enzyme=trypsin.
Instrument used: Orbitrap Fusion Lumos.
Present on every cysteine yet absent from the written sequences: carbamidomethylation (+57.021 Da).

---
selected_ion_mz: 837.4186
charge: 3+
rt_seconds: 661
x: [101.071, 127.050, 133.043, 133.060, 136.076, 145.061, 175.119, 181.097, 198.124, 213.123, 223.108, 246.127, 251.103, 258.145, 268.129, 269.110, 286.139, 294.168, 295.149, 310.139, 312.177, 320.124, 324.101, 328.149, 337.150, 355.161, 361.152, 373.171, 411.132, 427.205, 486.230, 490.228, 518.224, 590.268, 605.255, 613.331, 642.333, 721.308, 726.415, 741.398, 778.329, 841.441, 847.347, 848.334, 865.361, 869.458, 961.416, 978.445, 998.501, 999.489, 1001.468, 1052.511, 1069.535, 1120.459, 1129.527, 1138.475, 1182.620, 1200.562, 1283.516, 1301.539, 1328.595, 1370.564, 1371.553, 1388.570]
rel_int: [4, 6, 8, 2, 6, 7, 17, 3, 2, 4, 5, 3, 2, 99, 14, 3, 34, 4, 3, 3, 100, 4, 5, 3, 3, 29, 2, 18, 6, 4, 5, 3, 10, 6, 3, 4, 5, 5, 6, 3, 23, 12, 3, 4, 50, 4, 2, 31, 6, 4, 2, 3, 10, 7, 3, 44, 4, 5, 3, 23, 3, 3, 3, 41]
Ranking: {"LRDDLLDCQAQLAEQVRPGQAN": "probable"}
Chemical formula: C103H172N34O37S | Theoretical neutral mass: 2509.2343 Da | Intensity explained: 12% | Cleavages seen: 14 of 21 | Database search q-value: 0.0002 | Measured neutral mass: 2509.234 Da | Residues the ladder does not order: L1-L5, P18-A21
Labelled peaks: 101.071 = imm(Q) | 133.043 = imm(C(cam)) | 133.060 = y1+ | 486.230 = y5+ | 613.331 = b5+ | 642.333 = y6+ | 726.415 = b6+ | 741.398 = y7+ | 841.441 = b7+ | 869.458 = y8+ | 998.501 = y9+ | 1001.468 = b8+ | 1052.511 = y10-NH3+ | 1069.535 = y10+ | 1129.527 = b9+ | 1182.620 = y11+ | 1200.562 = b10+